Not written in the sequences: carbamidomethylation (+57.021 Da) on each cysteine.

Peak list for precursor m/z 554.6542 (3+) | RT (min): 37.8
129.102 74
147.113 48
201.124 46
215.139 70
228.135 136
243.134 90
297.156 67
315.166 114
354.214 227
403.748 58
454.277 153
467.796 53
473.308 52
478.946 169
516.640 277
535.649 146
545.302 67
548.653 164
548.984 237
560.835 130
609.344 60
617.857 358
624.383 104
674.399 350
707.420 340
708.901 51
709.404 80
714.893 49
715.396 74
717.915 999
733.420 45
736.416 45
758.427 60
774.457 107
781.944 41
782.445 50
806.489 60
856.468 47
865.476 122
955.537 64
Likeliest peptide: GGLSLNWKVPHVQVK [99%]
Modifications: none | Formula: C77H124N22O19 | Calculated mass: 1660.9413 Da | Mass error: -0.3 ppm | Backbone bonds with an ion: 11 of 14 | Measured neutral mass: 1660.941 Da
Fragment annotation: 147.113: y1 | 473.308: y4 | 707.420: y6 | 354.214: y6(2+) | 806.489: y7 | 403.748: y7(2+) | 467.796: y8(2+) | 560.835: y9(2+) | 617.857: y10(2+) | 674.399: y11(2+) | 717.915: y12(2+) | 478.946: y12(3+) | 774.457: y13(2+) | 516.640: y13(3+) | 535.649: y14(3+) | 228.135: b3 | 315.166: b4 | 856.468: b8 | 955.537: b9 | 758.427: b14(2+) | 129.102: y1-H2O | 609.344: y10-NH3(2+) | 709.404: y12-NH3(2+) | 297.156: b4-H2O | 548.653: precursor-H2O(3+) | 548.984: precursor-NH3(3+) | 201.124: internal LS

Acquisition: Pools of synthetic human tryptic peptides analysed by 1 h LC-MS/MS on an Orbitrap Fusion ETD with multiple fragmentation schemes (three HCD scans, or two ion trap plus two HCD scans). The sample: run type: standard. Note that fragmentation was by HCD. Source: synthetic peptides.